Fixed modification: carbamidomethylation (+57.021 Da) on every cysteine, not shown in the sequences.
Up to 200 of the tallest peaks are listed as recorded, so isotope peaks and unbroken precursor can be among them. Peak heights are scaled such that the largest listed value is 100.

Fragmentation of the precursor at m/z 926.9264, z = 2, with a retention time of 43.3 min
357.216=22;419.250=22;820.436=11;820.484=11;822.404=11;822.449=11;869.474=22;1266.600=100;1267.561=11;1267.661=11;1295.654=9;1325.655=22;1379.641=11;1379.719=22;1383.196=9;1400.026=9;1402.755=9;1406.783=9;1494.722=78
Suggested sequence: SDGVDLPEDIMDFMIR
Assignment confidence: tentative, 60%
Peak annotations:
y3	419.250
y10	1266.600
y12	1494.722

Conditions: Sample details: organism: Schwanniomyces etchellsii; strain: CECT 11406; material: yeast cells. Digestion: trypsin. Instrument used: TripleTOF 6600+.